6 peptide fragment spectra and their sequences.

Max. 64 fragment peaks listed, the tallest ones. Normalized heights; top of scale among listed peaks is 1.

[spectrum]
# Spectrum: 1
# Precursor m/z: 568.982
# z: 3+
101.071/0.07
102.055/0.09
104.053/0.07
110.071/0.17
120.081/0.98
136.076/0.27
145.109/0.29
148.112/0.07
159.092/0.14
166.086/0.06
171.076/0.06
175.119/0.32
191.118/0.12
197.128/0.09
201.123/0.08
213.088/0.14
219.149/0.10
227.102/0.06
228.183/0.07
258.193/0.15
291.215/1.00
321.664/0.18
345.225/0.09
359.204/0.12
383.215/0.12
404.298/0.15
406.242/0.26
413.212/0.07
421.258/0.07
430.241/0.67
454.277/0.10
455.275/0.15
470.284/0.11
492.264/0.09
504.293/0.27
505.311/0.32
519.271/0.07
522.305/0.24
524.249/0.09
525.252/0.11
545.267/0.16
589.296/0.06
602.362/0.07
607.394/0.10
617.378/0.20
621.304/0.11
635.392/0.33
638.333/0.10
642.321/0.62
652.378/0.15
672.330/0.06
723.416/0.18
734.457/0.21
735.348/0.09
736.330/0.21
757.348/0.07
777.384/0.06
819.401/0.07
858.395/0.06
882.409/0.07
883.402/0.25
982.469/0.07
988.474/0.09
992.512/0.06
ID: (+144.10)-LYTLVLTDPDAPSR
Probability: 99%
Calculated monoisotopic mass: 1703.9216 Da
From protein: Phosphatidylethanolamine-binding protein 1 (Pebp1, P70296)
Ion assignments: Y immonium = 136.076; whole tag = 145.109; y(1) = 175.119; b(1) = 258.193; y(6)^2+ = 321.664; y(3) = 359.204; y(4)-NH3 = 413.212; b(2) = 421.258; y(4) = 430.241; b(3)-H2O = 504.293; b(3) = 522.305; y(5) = 545.267; a(4) = 607.394; b(4)-H2O = 617.378; b(4) = 635.392; y(6) = 642.321; b(5) = 734.457; y(7) = 757.348; y(8) = 858.395

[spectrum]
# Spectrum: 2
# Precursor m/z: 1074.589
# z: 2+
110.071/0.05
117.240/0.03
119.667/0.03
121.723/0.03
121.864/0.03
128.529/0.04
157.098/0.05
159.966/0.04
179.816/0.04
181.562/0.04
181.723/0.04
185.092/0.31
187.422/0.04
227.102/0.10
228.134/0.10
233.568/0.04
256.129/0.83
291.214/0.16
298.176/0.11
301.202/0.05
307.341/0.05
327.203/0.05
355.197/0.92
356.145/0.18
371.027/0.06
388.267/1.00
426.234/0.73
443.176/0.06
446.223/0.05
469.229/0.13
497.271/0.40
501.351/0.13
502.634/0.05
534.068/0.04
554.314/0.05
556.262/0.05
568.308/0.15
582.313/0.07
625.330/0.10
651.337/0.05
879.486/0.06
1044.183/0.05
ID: (+42.01)-AAAVAAAGAGEPLSPEELLPK(+144.10)
Probability: 99%
Calculated monoisotopic mass: 2147.1596 Da
From protein: Mitochondrial import receptor subunit TOM22 homolog (Tomm22, Q9CPQ3)
Ion assignments: a(2) = 157.098; b(2) = 185.092; EP internal = 227.102; a(3) = 228.134; b(3) = 256.129; y(1) = 291.214; PLS internal = 298.176; a(4) = 327.203; b(4) = 355.197; PEE internal = 356.145; y(2) = 388.267; b(5) = 426.234; SPEE internal = 443.176; PEEL internal = 469.229; b(6) = 497.271; y(3) = 501.351; b(7) = 568.308; PEELL internal = 582.313; b(8) = 625.330

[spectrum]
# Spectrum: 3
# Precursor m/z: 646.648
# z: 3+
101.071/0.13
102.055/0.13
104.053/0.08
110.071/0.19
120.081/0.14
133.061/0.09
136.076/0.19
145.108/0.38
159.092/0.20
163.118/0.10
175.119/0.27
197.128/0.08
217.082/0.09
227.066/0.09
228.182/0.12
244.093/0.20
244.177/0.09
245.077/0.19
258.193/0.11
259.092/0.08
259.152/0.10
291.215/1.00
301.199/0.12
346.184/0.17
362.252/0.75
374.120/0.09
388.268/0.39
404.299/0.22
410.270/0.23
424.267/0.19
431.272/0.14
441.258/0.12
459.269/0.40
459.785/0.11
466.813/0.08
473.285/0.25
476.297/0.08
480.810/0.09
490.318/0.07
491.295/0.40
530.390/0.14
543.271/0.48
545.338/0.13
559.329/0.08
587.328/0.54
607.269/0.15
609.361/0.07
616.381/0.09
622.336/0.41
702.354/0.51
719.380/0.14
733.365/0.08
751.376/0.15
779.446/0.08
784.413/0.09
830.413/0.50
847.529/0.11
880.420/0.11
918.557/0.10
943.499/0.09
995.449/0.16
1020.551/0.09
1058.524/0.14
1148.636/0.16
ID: (+144.10)-NSLQDQLDEEMEAK(+144.10)
Probability: 99%
Calculated monoisotopic mass: 1936.9292 Da
From protein: Myosin-11 (Myh11, O08638)
Ion assignments: Q immonium = 101.071; E immonium = 102.055; M immonium = 104.053; whole tag = 145.108; DE-CO internal = 217.082; DE-H2O internal = 227.066; QD internal = 244.093; DE internal = 245.077; EE internal = 259.092; b(1) = 259.152; y(1) = 291.215; b(2) = 346.184; y(2) = 362.252; DEE internal = 374.120; a(3) = 431.272; b(3)-H2O = 441.258; b(3) = 459.269; y(3)-H2O = 473.285; y(3) = 491.295; a(4) = 559.329; b(4) = 587.328; y(4) = 622.336; b(5) = 702.354; y(5)-H2O = 733.365; y(5) = 751.376; b(6) = 830.413; y(6) = 880.420; b(7) = 943.499; y(7) = 995.449; b(8) = 1058.524

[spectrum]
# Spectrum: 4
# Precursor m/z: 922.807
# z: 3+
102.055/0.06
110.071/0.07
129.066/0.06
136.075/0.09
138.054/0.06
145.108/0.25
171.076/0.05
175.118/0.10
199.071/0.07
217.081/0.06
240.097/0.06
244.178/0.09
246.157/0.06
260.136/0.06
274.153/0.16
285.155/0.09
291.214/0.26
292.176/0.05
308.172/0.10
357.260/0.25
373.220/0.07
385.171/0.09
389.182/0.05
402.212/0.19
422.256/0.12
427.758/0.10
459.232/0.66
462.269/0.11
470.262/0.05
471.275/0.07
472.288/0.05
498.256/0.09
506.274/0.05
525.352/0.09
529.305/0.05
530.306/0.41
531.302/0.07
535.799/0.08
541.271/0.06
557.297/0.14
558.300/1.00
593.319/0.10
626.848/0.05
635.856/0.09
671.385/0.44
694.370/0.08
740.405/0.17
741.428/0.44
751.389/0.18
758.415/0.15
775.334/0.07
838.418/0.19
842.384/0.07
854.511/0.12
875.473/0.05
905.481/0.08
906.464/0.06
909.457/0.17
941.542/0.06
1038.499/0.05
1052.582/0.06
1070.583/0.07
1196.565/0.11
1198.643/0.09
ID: (+144.10)-VIPATDLSEQISTAGTEASGTGNMK(+144.10)
Probability: 99%
Calculated monoisotopic mass: 2765.3997 Da
From protein: Glycogen phosphorylase, liver form (Pygl, Q9ET01)
Ion assignments: E immonium = 102.055; whole tag = 145.108; b(1) = 244.178; y(3)-NH3^2+ = 260.136; y(1) = 291.214; b(2) = 357.260; PATD internal = 385.171; y(2) = 422.256; PATDL internal = 498.256; b(4) = 525.352; y(4) = 593.319; y(5) = 694.370; b(6) = 741.428; y(6) = 751.389; y(7) = 838.418; b(7) = 854.511; y(8) = 909.457; b(8) = 941.542; y(9) = 1038.499; b(9)-H2O = 1052.582; b(9) = 1070.583; y(11) = 1196.565; b(10) = 1198.643

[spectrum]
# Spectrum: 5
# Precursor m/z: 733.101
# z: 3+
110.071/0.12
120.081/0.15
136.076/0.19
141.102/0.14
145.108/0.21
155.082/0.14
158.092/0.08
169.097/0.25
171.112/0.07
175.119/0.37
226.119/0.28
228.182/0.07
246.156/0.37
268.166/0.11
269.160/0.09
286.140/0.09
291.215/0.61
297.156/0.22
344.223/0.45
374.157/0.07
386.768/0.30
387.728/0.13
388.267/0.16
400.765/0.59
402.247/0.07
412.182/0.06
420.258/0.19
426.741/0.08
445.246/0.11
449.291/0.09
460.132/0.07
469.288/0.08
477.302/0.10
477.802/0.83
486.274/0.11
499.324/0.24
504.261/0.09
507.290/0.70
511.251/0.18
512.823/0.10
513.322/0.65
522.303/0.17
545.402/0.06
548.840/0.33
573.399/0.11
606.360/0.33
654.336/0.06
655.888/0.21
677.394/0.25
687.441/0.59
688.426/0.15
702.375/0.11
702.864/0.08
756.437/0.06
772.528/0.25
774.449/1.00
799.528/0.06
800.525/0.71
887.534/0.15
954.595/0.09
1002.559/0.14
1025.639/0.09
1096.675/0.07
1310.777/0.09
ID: (+144.10)-K(+144.10)GVNLPGAAVDLPAVSEK(+144.10)
Probability: 99%
Calculated monoisotopic mass: 2196.2843 Da
From protein: Pyruvate kinase PKM (Pkm, P52480)
Ion assignments: PA-CO internal = 141.102; whole tag = 145.108; PG internal = 155.082; PA internal = 169.097; AV internal = 171.112; PGA internal = 226.119; LPG internal = 268.166; AVD internal = 286.140; y(1) = 291.215; PGAA internal = 297.156; b(4)^2+ = 344.223; y(6)^2+ = 387.728; b(5)^2+ = 400.765; y(2)-H2O = 402.247; y(2) = 420.258; b(6)^2+ = 449.291; b(7)-NH3^2+ = 469.288; b(7)^2+ = 477.802; y(3) = 507.290; PGAAVD internal = 511.251; b(8)^2+ = 513.322; a(3) = 545.402; b(9)^2+ = 548.840; b(3) = 573.399; y(4) = 606.360; b(11)^2+ = 655.888; y(5) = 677.394; b(4) = 687.441; y(6)-H2O = 756.437; a(5) = 772.528; y(6) = 774.449; b(5) = 800.525; y(7) = 887.534; b(7) = 954.595; y(8) = 1002.559; b(8) = 1025.639; b(9) = 1096.675; b(11) = 1310.777

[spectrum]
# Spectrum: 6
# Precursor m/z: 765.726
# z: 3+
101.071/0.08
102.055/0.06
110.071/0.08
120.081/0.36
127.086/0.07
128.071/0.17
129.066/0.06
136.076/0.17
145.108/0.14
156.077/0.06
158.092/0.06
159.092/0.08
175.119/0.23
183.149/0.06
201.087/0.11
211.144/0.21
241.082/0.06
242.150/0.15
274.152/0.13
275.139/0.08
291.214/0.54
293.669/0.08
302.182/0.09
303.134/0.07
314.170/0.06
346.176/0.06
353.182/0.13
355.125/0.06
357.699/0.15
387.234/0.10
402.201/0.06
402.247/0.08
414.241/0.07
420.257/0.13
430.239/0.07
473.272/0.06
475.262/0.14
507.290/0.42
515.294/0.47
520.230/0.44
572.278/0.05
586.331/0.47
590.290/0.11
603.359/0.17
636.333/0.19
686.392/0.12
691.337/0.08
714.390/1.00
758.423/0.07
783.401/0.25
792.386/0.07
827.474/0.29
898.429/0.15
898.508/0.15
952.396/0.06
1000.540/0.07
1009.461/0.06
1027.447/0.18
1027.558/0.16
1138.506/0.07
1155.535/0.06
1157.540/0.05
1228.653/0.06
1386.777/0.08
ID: (+144.10)-ELQAQIAELQEDFESEK(+144.10)
Probability: 99%
Calculated monoisotopic mass: 2294.1522 Da
From protein: Myosin-10 (Myh10, Q61879)
Ion assignments: Q immonium = 101.071; E immonium = 102.055; F immonium = 120.081; whole tag = 145.108; AE internal = 201.087; LQ internal = 242.150; b(1) = 274.152; y(1) = 291.214; IAE internal = 314.170; b(2) = 387.234; y(2)-H2O = 402.247; y(2) = 420.257; y(3) = 507.290; b(3) = 515.294; b(4) = 586.331; y(4) = 636.333; a(5) = 686.392; b(5) = 714.390; y(5) = 783.401; b(6) = 827.474; y(6) = 898.429; b(7) = 898.508; y(7)-H2O = 1009.461; b(8) = 1027.558; y(8)-NH3 = 1138.506; y(8) = 1155.535

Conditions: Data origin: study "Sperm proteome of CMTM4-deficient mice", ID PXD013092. The material is from Mus musculus. Experimental condition: material: sperm; itraq mix: Cmtm4 knockout and wild type. Digested with trypsin. MS instrument: Q Exactive.